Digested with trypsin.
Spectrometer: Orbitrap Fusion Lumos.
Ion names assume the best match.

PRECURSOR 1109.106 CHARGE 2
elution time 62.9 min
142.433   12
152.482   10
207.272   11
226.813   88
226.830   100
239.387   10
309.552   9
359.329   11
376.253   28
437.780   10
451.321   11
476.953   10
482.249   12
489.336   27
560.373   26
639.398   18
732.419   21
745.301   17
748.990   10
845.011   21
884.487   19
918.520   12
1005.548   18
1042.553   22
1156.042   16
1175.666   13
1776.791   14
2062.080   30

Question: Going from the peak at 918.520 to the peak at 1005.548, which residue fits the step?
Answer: Subtraction gives 87.028, which matches the residue mass of serine (S) (87.032).

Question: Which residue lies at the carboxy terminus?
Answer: K = lysine.

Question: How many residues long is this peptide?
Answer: It has 18 residues.

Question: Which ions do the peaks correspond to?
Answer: 376.253: b1 | 451.321: y1 | 489.336: b2 | 560.373: b3 | 639.398: y3 | 732.419: b5 | 884.487: y6 | 918.520: b7 | 1005.548: b8 | 1042.553: y8 | 1175.666: b10

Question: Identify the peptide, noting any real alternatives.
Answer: (tmtpro)-AIAGDSVSGLGTGGMSTK(tmtpro)
Certainty: 99%
Not ruled out: none

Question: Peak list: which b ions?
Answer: b1, b2, b3, b5, b7, b8 and b10.

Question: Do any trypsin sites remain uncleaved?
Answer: Zero.

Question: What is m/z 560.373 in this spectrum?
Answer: mz=560.373; ion=b3; description=the first 3 residues (AIA), charge 1+

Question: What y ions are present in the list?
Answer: y1, y3, y6 and y8.